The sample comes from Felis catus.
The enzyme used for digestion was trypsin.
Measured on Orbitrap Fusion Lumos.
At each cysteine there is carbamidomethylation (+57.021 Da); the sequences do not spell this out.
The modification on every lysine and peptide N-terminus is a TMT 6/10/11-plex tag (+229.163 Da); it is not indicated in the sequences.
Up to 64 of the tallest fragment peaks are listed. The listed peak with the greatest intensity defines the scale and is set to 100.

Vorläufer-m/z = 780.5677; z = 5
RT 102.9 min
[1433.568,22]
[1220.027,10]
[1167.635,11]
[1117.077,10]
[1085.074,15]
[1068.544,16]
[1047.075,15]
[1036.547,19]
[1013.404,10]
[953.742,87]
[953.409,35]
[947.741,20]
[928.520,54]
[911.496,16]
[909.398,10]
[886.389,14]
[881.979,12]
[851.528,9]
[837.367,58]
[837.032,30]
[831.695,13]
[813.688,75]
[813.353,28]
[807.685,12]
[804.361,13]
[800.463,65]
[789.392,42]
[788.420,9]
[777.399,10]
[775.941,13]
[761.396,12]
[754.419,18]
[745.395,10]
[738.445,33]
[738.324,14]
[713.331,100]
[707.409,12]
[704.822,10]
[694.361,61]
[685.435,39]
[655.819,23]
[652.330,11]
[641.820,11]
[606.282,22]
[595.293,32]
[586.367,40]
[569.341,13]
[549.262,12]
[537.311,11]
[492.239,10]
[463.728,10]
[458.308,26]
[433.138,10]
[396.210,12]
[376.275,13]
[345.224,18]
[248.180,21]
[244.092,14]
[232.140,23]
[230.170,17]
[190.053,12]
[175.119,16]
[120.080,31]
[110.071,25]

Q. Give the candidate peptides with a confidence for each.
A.
* VCYHHGNNVDPEERDCPEAFSDIQDVQILGR (confidence 99%)

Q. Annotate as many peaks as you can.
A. immonium H 110.071; immonium F 120.080; y(1) 175.119; intact tag 230.170; y(2) 232.140; int(QD) 244.092; y(3) 345.224; y(4) 458.308; b(5)++ 463.728; b(6)++ 492.239; b(7)++ 549.262; y(5)-NH3 569.341; y(5) 586.367; b(8)++ 606.282; b(3) 652.330; b(9)++ 655.819; y(6) 685.435; b(10)-NH3++ 704.822; b(10)++ 713.331; a(4) 761.396; b(4) 789.392; y(7) 800.463; b(18)+++ 813.353; b(18)+++ iso1 813.688; b(19)+++ 837.032; b(19)+++ iso1 837.367; y(8)-NH3 911.496; y(8) 928.520; b(22)+++ 953.409; b(22)+++ iso1 953.742

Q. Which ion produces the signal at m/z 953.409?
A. Peak m/z 953.409 -> b(22)+++: the first 22 residues (VCYHHGNNVDPEERDCPEAFSD), charge 3+.

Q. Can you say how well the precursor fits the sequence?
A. The calculated m/z equals 780.5673; accordingly, the error equals +0.5 ppm.